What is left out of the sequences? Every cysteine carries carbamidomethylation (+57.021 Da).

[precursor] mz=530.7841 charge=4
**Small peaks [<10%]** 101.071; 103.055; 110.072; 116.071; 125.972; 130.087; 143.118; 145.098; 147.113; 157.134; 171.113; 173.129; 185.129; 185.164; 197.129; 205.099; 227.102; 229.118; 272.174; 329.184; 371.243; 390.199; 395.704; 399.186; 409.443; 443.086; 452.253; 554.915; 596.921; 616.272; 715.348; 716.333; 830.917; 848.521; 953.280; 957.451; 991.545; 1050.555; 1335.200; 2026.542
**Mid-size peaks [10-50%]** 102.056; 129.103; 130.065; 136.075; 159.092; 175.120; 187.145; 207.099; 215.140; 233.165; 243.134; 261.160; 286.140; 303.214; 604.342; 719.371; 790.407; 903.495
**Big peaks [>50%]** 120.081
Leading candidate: MGKPETAIELFLADTAEKR
Match confidence: fairly high, 90%
Modifications: none; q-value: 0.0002; Source protein: Single-stranded-DNA-specific exonuclease RecJ (recJ, A0A0B7GSF0); Residues: 428-446; Neutral mass: 2119.107 Da
Fragment assignments: immonium E at 102.056; immonium F at 120.081; internal-AI-CO at 157.134; y1 at 175.120; internal-AI at 185.129; internal-IE-CO at 215.140; internal-PE at 227.102; internal-LF-CO at 233.165; internal-IE at 243.134; internal-LF at 261.160; y2 at 303.214; internal-AEK at 329.184; y7(2+) at 395.704; internal-PETA at 399.186; y8(2+) at 452.253; y5 at 604.342; b7 at 715.348; y6 at 719.371; y7 at 790.407; y8 at 903.495; y9 at 1050.555

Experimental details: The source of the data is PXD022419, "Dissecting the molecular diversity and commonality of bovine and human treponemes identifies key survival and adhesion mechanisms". Conditions of this sample: material: cell pellet. The enzyme used for digestion was trypsin. Acquired on Q Exactive.